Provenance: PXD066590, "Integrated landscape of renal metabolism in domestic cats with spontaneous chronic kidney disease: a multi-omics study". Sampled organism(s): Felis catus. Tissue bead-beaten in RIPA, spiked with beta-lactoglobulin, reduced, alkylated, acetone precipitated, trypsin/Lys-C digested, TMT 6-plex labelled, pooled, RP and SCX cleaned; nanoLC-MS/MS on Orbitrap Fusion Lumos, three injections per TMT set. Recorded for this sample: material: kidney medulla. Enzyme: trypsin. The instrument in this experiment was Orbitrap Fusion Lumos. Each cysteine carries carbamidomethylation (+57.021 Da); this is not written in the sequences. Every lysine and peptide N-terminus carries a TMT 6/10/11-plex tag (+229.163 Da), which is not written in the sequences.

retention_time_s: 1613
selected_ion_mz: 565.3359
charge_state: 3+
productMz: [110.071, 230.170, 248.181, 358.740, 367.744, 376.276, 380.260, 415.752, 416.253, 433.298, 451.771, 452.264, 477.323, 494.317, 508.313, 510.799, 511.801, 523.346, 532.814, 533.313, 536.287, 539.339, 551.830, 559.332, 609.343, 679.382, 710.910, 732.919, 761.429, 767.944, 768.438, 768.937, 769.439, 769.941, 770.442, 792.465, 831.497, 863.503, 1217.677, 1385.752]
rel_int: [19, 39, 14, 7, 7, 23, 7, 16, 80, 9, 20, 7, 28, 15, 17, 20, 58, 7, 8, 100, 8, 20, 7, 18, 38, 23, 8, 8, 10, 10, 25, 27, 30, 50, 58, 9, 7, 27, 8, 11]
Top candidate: KEDALSDTK
Match probability: 99%
PTMs: only the fixed ones
Molecular formula: C65[13C]12H131N14[15N]3O24
Calculated monoisotopic mass: 1692.9867 Da
Backbone bonds with an ion: 7 of 8
Protein match: Clusterin (CLU, A0ABI7ZKA1)
Species: Felis catus
Stretches of unproven order: K1-E2
Fragment ions: {"416.253": "b3(2+)", "230.170": "cleaved tag", "609.343": "b7(2+)", "477.323": "y2", "863.503": "y6", "679.382": "y4", "376.276": "y1", "451.771": "b4(2+)", "559.332": "parent-H2O(3+)", "508.313": "b5(2+)", "792.465": "y5", "1217.677": "b7", "831.497": "b3", "358.740": "b2(2+)", "551.830": "b6(2+)"}